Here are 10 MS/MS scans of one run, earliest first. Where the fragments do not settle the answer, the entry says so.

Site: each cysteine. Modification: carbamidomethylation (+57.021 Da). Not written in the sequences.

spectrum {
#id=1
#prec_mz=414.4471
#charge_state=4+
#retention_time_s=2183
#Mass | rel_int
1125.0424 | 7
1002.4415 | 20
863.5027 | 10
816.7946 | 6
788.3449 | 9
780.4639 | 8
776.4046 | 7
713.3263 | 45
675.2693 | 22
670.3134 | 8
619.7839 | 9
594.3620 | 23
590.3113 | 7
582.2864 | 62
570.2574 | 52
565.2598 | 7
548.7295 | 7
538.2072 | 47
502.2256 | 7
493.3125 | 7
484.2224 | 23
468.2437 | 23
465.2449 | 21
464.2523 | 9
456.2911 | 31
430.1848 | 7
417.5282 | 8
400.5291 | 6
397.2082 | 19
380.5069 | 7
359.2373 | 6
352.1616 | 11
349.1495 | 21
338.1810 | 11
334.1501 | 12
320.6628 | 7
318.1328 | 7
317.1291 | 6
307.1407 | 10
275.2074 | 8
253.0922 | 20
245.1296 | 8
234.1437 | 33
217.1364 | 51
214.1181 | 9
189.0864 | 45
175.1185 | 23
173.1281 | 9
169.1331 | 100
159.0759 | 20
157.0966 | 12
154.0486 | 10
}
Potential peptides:
#1 VSETVHDVLHACCK 0.99
Labelled peaks:
* 307.14 = y2
* 380.51 = y9^3
* 538.21 = y4
* 570.26 = y9^2
* 619.78 = y10^2
* 670.31 = y11^2
* 675.27 = y5
* 788.34 = y6
* 1002.44 = y8

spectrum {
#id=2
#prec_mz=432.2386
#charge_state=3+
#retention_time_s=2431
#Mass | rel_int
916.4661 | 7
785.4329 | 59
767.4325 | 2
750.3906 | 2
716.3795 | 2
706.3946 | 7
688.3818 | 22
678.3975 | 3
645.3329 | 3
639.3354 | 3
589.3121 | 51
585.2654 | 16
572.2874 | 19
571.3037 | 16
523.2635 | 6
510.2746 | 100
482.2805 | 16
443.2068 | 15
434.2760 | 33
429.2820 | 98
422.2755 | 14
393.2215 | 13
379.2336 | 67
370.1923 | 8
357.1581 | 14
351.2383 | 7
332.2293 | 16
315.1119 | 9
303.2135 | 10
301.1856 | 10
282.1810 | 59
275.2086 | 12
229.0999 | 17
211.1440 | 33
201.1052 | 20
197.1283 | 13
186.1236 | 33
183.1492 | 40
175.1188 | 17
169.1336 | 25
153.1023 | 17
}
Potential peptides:
#1 PLAPMPVCPGKK 0.99
Labelled peaks:
* 169.13 = internal PV-CO
* 183.15 = a2
* 186.12 = internal GK
* 197.13 = internal PV
* 201.11 = internal PM-CO
* 211.14 = b2
* 229.10 = internal PM
* 275.21 = y2
* 282.18 = b3
* 315.11 = internal CPG
* 332.23 = y3
* 351.24 = a4
* 357.16 = internal PVC
* 379.23 = b4
* 393.22 = y7^2
* 429.28 = y4
* 443.21 = internal CPGK
* 482.28 = a5
* 510.27 = b5
* 572.29 = y5-NH3
* 589.31 = y5
* 678.40 = a7
* 688.38 = y6
* 706.39 = b7
* 785.43 = y7
* 916.47 = y8

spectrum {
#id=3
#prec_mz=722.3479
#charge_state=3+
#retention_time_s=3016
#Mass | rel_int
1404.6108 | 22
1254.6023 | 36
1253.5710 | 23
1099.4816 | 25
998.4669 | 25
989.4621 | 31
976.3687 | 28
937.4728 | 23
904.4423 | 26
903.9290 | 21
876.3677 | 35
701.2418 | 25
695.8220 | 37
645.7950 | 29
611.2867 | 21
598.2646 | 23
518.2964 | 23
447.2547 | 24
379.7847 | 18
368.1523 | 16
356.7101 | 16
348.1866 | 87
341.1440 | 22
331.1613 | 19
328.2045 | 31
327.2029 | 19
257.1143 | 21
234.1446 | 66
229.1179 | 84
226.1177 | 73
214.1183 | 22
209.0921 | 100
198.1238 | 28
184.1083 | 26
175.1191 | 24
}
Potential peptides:
#1 NKDMATLHGVCGTNFAVNSK with an M+1 precursor 0.90
Labelled peaks:
* 226.12 = b2-NH3
* 234.14 = y2
* 331.16 = y3-NH3
* 341.14 = b3-NH3
* 348.19 = y3
* 447.25 = y4
* 518.30 = y5
* 695.82 = y13^2
* 903.93 = y17^2
* 937.47 = y9
* 1253.57 = y12

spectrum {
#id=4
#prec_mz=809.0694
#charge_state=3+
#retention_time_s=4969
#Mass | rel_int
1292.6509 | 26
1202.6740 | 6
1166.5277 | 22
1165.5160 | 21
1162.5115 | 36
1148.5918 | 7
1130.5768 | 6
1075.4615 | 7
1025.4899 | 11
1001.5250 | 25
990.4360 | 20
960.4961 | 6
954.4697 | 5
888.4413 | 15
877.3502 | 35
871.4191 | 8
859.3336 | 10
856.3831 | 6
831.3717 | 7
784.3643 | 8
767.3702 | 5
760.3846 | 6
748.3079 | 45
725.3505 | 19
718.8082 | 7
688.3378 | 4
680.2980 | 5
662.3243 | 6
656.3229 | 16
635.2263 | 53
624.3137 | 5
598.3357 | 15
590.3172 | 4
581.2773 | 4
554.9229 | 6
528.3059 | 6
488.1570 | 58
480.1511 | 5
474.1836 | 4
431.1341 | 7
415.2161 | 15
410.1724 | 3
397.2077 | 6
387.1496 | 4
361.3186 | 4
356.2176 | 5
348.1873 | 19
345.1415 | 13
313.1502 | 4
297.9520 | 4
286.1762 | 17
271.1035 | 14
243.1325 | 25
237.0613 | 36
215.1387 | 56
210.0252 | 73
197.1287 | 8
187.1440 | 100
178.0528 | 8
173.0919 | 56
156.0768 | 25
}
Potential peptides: none found

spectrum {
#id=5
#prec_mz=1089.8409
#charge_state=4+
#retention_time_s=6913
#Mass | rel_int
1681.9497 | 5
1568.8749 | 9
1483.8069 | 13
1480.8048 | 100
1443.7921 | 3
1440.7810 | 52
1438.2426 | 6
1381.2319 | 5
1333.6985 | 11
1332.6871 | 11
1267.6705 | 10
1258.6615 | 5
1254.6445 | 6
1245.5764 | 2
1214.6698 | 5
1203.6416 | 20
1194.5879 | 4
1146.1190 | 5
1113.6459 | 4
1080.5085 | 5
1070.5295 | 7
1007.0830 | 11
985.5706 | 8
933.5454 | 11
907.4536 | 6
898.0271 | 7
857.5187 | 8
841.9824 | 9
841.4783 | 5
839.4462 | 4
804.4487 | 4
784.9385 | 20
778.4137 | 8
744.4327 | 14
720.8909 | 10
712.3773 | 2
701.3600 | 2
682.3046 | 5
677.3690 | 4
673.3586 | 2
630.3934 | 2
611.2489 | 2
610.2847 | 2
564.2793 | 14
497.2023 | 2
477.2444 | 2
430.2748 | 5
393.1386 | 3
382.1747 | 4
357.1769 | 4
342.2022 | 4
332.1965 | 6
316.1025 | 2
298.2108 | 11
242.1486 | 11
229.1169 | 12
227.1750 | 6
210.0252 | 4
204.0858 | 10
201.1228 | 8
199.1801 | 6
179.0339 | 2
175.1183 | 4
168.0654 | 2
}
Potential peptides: no reliable match

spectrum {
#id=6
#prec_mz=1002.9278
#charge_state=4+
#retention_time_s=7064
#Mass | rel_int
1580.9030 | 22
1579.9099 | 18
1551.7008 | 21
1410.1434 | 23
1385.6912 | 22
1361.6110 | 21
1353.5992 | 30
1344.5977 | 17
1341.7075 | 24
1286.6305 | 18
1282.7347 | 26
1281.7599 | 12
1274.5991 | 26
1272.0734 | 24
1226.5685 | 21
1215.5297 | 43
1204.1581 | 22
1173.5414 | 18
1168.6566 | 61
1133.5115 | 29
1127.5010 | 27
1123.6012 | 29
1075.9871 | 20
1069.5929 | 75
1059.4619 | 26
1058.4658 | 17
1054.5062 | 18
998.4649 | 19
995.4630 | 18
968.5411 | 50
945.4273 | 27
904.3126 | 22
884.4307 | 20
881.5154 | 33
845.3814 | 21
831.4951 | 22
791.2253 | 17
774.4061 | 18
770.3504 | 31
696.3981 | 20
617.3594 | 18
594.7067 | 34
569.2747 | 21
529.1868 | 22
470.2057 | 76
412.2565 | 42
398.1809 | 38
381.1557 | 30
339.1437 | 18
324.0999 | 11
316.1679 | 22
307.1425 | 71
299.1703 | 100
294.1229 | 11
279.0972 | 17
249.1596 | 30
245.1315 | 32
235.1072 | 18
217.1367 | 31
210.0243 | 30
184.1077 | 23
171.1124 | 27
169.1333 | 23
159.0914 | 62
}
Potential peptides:
#1 NPWSCDCHMLYLYDYVAEHGHMVEDLSNVYCK with an M+3 precursor 0.90
Labelled peaks:
* 159.09 = immonium W
* 184.11 = a2
* 307.14 = y2
* 381.16 = b3-NH3
* 398.18 = b3
* 470.21 = y3
* 529.19 = b8^2
* 569.27 = y4
* 594.71 = b9^2
* 770.35 = y6
* 998.46 = y8
* 1075.99 = y18^2
* 1127.50 = y9
* 1133.51 = y19^2
* 1226.57 = y10
* 1344.60 = y22-NH3^2
* 1551.70 = y13

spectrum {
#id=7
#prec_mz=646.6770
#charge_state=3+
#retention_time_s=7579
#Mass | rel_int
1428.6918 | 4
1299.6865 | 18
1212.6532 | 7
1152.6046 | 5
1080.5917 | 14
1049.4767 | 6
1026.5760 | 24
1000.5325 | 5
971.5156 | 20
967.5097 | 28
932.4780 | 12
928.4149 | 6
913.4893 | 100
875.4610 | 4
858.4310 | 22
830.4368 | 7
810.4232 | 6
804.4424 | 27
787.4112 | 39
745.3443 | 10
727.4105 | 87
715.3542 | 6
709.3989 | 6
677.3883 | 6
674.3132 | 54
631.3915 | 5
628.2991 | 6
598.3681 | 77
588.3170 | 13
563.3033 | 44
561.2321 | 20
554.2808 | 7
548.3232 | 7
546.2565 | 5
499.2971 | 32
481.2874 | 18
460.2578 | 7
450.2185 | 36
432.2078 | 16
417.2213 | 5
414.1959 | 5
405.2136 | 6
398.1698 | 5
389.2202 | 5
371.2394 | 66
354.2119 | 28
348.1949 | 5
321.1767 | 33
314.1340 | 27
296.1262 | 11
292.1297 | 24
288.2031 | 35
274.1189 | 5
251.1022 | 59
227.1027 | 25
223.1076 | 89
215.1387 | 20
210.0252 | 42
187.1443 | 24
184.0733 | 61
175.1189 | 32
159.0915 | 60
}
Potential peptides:
#1 LPYGN[+0.9840]QLALYQILESSK 0.90
#2 LPYGNQ[+0.9840]LALYQILESSK 0.05
The site of the modification is ambiguous.
Labelled peaks, assuming the first:
* 321.18 = y3
* 405.21 = internal LYQ
* 414.20 = internal GN[+0.9840]QL
* 432.21 = y4-H2O
* 450.22 = y4
* 546.26 = b5
* 561.23 = internal PYGN[+0.9840]Q
* 563.30 = y5
* 674.31 = b6
* 804.44 = y7
* 830.44 = a8
* 858.43 = b8
* 967.51 = y8
* 971.52 = b9
* 1080.59 = y9

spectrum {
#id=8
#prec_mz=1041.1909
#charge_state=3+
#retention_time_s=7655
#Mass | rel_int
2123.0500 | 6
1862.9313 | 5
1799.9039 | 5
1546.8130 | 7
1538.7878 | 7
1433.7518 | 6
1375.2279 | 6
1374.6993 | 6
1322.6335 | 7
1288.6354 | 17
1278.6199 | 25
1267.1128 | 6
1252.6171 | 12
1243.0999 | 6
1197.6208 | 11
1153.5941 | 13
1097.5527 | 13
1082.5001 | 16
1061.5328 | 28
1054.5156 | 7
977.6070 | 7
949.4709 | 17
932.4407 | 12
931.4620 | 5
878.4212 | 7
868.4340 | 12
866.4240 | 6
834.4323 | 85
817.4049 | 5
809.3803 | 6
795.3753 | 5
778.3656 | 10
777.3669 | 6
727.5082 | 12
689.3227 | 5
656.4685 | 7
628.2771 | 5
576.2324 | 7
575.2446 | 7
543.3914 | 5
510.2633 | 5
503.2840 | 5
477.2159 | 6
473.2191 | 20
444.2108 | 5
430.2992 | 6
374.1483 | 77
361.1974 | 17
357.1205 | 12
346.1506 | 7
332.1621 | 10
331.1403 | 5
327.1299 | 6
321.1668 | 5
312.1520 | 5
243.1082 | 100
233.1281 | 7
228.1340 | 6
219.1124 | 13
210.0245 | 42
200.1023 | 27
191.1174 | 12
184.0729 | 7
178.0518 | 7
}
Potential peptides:
#1 [+43.0058]-AQMVQQSLAPYAEDLKDKLDPYAQDLK 0.40
#2 anything else 0.60
Labelled peaks:
* 200.10 = internal AQ
* 228.13 = internal VQ
* 243.11 = b2
* 332.16 = internal APY
* 346.15 = a3
* 357.12 = b3-NH3
* 374.15 = b3
* 473.22 = b4
* 503.28 = y4
* 575.24 = internal PYAQD
* 576.23 = internal PYAED
* 817.40 = y7-NH3
* 834.43 = y7
* 931.46 = y8-H2O
* 932.44 = y8-NH3
* 949.47 = y8
* 1061.53 = y18^2
* 1097.55 = b10
* 1153.59 = y20^2
* 1252.62 = y22-NH3^2
* 1288.64 = y11-NH3
* 1374.70 = y24^2
* 1433.75 = y12

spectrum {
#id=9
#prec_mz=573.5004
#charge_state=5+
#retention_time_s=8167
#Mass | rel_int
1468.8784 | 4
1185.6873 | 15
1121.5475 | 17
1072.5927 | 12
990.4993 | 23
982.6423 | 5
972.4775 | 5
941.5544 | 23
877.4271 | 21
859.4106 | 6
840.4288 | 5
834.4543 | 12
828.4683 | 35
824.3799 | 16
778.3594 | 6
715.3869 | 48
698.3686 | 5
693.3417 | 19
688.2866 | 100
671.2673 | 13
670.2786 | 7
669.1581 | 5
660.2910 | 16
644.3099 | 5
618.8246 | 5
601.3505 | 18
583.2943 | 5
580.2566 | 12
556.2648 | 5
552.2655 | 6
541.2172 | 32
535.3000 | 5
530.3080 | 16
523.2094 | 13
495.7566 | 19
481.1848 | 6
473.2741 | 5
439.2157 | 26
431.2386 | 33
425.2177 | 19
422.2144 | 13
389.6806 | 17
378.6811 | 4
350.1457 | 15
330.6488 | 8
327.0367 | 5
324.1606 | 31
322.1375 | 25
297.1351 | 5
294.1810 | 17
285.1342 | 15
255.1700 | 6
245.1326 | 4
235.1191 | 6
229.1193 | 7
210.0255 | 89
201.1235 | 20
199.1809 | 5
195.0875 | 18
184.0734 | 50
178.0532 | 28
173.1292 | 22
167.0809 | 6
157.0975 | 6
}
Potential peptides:
#1 GHMTNFLPSIPHDMVLMLINAVHFK with an M+1 precursor 0.99
Labelled peaks:
* 195.09 = b2
* 201.12 = y5^3
* 235.12 = internal PH
* 245.13 = internal LM
* 285.13 = internal HF
* 294.18 = y2
* 350.15 = internal PHD
* 422.21 = internal NAVH
* 431.24 = y3
* 481.18 = internal PHDM
* 523.21 = b5-H2O
* 530.31 = y4
* 541.22 = b5
* 580.26 = internal PHDMV
* 601.35 = y5
* 660.29 = a6
* 670.28 = b6-H2O
* 671.27 = b6-NH3
* 688.29 = b6
* 693.34 = internal PHDMVL
* 698.37 = y6-NH3
* 715.39 = y6
* 828.47 = y7
* 941.55 = y8
* 1072.59 = y9
* 1185.69 = y10

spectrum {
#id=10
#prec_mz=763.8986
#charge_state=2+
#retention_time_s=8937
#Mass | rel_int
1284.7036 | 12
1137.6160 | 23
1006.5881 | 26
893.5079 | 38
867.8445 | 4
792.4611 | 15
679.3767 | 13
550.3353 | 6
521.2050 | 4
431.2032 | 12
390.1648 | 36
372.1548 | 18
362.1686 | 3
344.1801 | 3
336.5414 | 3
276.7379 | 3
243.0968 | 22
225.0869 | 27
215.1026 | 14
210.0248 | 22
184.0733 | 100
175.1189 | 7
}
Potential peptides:
#1 [+26.0157]-ESFMLTIEVLYR 0.90
Labelled peaks:
* 175.12 = y1
* 215.10 = a2
* 225.09 = b2-H2O
* 243.10 = b2
* 344.18 = internal TIE
* 362.17 = a3
* 372.15 = b3-H2O
* 390.16 = b3
* 521.21 = b4
* 550.34 = y4
* 679.38 = y5
* 792.46 = y6
* 893.51 = y7
* 1006.59 = y8
* 1284.70 = y10

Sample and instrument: The sample derives from Salmo salar. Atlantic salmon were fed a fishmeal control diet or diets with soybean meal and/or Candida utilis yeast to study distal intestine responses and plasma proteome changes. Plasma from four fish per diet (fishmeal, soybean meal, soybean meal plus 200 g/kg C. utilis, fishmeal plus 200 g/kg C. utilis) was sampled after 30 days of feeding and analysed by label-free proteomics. Recorded for this sample: material: blood plasma. Proteolytic enzyme: trypsin. Mass spectrometer used: Q Exactive.